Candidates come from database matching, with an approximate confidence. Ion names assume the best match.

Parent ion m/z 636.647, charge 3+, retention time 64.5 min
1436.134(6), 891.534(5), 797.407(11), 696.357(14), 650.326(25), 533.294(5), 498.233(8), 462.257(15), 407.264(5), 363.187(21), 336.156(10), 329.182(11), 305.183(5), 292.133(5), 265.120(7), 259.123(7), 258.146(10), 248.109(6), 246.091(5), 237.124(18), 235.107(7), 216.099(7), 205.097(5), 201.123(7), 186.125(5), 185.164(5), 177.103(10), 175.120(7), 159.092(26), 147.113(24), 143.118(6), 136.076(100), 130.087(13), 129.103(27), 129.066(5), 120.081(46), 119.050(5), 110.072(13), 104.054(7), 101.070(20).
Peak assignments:
147.113  y1
363.187  y3
462.257  y4
533.294  y5
696.357  y6
797.407  y7
216.099  b2
329.182  b3
129.103  y1-H2O
130.087  y1-NH3
258.146  y2-H2O
498.233  b4-NH3
101.070  a1
201.123  internal SL
235.107  internal AY
237.124  internal YT-CO
265.120  internal YT
336.156  internal AYT
136.076  imm. Y
159.092  imm. W
ID: QSLWYQAAYTYAVSEK
Conf.: 99%
Theoretical neutral mass: 1906.9101 Da
Share of listed intensity explained: 66%
Backbone bonds with an ion: 8 of 15
Order not shown by the fragments: Q1-S2, W4-Y9, S14-E15

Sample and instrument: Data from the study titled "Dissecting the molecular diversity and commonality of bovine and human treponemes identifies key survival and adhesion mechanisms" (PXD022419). The sample: material: cell pellet. Digestion enzyme: trypsin. Instrument of acquisition: Q Exactive.